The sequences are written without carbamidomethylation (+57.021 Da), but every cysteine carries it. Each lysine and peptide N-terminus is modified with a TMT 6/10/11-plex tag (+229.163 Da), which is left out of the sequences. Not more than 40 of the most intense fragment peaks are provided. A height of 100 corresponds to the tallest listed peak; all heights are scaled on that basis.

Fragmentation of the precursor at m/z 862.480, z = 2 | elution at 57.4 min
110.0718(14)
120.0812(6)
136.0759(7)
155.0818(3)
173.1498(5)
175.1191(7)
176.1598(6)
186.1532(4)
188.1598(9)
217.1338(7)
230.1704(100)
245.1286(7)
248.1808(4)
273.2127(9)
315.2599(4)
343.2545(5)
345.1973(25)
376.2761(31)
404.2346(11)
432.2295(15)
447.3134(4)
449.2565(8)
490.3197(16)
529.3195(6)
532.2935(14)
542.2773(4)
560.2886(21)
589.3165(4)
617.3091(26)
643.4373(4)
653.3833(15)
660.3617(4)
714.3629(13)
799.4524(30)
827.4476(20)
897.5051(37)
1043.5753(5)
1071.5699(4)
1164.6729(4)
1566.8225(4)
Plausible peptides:
#1 DSQGPLPFYNK, probability 99%
Modifications: only the fixed ones
Calculated monoisotopic mass: 1722.9347 Da
Matched intensity: 83%
Bond coverage: 9 of 10
Taxon: Mus musculus
Residues the ladder does not order: P7-F8
Ions assigned:
| m/z | ion |
|---|---|
| 376.28 | y1 |
| 490.32 | y2 |
| 653.38 | y3 |
| 897.51 | y5 |
| 449.26 | y5++ |
| 1164.67 | y8 |
| 345.20 | b1 |
| 432.23 | b2 |
| 560.29 | b3 |
| 617.31 | b4 |
| 714.36 | b5 |
| 827.45 | b6 |
| 1071.57 | b8 |
| 542.28 | b3-H2O |
| 404.23 | a2 |
| 532.29 | a3 |
| 589.32 | a4 |
| 799.45 | a6 |
| 1043.58 | a8 |
| 155.08 | internal GP |
| 217.13 | internal PF-CO |
| 245.13 | internal PF |
| 120.08 | F immonium |
| 136.08 | Y immonium |
| 230.17 | whole tag |

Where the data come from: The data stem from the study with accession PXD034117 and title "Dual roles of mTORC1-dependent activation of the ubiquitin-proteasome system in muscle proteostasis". Species of origin: Mus musculus. Proteins were digested with trypsin. Spectrometer: Q Exactive HF.